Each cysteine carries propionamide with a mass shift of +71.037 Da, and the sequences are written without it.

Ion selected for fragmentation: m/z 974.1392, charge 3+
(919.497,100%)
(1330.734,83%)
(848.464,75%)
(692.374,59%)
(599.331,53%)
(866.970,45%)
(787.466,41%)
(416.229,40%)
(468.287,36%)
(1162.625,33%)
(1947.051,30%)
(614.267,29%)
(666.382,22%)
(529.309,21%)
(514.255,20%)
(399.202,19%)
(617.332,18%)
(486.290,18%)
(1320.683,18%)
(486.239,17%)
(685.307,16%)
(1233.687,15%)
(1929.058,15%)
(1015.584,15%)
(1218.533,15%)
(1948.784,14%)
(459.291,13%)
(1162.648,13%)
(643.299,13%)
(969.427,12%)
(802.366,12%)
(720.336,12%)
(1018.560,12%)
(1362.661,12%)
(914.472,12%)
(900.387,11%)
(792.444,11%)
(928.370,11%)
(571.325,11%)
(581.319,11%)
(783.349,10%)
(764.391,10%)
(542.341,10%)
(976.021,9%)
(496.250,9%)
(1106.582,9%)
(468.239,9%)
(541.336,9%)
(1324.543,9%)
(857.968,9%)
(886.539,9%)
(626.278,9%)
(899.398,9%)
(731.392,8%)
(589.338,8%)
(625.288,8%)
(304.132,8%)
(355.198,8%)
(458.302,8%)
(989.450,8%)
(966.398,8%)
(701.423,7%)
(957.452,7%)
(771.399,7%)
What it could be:
  EALEAESAWCYLYGTGSVAGVYLPGSR, 0.90
Chemical formula: C131H194N32O42S; Monoisotopic mass: 2919.3749 Da; Explained intensity: 40%; Cleavages seen: 11 of 26; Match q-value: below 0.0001; From protein: Plectin (PLEC, Q15149); Protein's organism: Homo sapiens; Measured neutral mass: 2919.396 Da; Order not fixed by the main ion series: E1-A5, S7-Y11, L12-Y13, G14-T15, G16-S17, G20-V21, P24-R27
Annotated peaks: 416.23 -> y4; 529.31 -> y5; 692.37 -> y6; 848.46 -> y8; 919.50 -> y9; 1018.56 -> y10; 1162.63 -> y12; 1320.68 -> y14; 514.26 -> b5; 643.30 -> b6; 1324.54 -> b11; 399.20 -> y4-NH3; 496.25 -> b5-H2O; 625.29 -> b6-H2O; 783.35 -> b8-H2O; 969.43 -> b9-H2O; 355.20 -> internal LPGS; 614.27 -> internal CYLY

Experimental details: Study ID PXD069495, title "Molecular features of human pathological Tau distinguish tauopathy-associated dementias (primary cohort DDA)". The sample was taken from Homo sapiens. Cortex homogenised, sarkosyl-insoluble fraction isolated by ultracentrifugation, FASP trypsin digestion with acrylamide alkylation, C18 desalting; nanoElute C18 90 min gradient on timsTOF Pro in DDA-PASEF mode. Experimental condition: material: cerebral cortex; clinical group: Alzheimer disease; extract: sarkosyl-insoluble fraction. The protein sample was treated with trypsin for digestion. Tandem mass spectra were obtained on timsTOF Pro.